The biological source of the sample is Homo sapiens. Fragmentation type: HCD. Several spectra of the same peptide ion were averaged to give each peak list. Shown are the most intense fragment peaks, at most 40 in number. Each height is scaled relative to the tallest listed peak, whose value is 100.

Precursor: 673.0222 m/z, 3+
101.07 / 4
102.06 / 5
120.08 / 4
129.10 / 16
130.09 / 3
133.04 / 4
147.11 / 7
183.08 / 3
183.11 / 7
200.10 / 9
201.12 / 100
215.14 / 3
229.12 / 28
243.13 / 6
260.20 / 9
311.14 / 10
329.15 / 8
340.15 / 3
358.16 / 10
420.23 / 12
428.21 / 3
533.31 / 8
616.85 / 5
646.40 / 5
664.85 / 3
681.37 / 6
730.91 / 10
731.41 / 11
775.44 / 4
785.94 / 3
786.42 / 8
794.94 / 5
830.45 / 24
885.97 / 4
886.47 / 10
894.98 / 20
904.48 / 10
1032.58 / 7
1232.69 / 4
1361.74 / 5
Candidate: DLEAQVESLKEELLC[+57.0215]LK - 0.99
Modifications: carbamidomethylation on C15 | Molecular formula: C87H149N21O31S | Matched intensity: 96% | Cleavages seen: 14 of 16
Fragment annotation: imm Q (101.07), imm E (102.06), y1-H2O (129.10), y1-NH3 (130.09), imm C(cam) (133.04), y1 (147.11), internal AQ (200.10), a2 (201.12), internal LE-CO (215.14), b2 (229.12), internal LE (243.13), y2 (260.20), internal EAQ-H2O (311.14), internal EAQ (329.15), b3-H2O (340.15), b3 (358.16), y3 (420.23), internal EAQV (428.21), y4 (533.31), y10 2+ (616.85), y5 (646.40), y11 2+ (681.37), y12 2+ (730.91), y12 2+ isotope (731.41), y6 (775.44), y13-H2O 2+ (785.94), y13-NH3 2+ (786.42), y13 2+ (794.94), y14 2+ (830.45), y15-H2O 2+ (885.97), y7-H2O (886.47), y15 2+ (894.98), y7 (904.48), y8 (1032.58), y10 (1232.69), y11 (1361.74)